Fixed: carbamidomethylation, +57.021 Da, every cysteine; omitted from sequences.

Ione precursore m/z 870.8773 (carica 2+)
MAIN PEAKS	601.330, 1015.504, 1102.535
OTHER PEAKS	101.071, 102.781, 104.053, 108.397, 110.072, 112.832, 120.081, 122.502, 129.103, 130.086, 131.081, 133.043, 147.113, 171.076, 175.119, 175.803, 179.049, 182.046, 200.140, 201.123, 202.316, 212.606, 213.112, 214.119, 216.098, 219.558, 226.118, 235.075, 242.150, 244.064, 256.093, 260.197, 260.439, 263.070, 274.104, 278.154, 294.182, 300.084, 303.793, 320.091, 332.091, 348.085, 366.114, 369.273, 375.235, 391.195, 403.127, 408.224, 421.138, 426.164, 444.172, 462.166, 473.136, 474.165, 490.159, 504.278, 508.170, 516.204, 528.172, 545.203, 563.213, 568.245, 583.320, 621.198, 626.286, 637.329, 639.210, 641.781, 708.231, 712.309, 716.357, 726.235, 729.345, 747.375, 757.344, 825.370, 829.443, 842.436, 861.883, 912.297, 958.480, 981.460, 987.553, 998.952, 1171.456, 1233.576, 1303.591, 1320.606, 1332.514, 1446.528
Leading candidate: TGDM[+15.9949]SMSGEIDPETVR
Match confidence: 99%
PTMs: oxidation on M4 | Molecular formula: C68H113N19O30S2 | Calculated monoisotopic mass: 1739.7342 Da | Precursor mass error: +3.3 ppm | Bond coverage: 12 of 15 | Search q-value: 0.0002 | Source protein: Rootletin-like isoform X1 (LOC116290534, A0A6P8HCS5) | Observed mass: 1739.740 Da | Order not fixed by the main ion series: T1-D3, T14-V15
Interpreted peaks:
y1 175.119
y3 375.235
y4 504.278
y5 601.330
y6 716.357
y7 829.443
y8 958.480
y9 1015.504
y10 1102.535
y11 1233.576
y12 1320.606
b3 274.104
b4 421.138
b5 508.170
b6 639.210
b7 726.235
y5-H2O 583.320
y12-NH3 1303.591
b3-H2O 256.093
b4-H2O 403.127
b5-CH4SO 444.172
b5-H2O 490.159
b6-H2O 621.198
b7-H2O 708.231
a2 131.081
int(TV) 201.123
int(M[+15.9949]S) 235.075
int(DM[+15.9949]) 263.070
int(GDM[+15.9949]) 320.091
int(M[+15.9949]SM) 366.114
immonium M 104.053

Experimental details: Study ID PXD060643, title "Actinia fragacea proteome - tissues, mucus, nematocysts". The material is from Actinia fragacea. Recorded for this sample: extract: SDT buffer protein extract, trypsin digest. Cleavage enzyme: trypsin. Instrument: Q Exactive HF, HCD.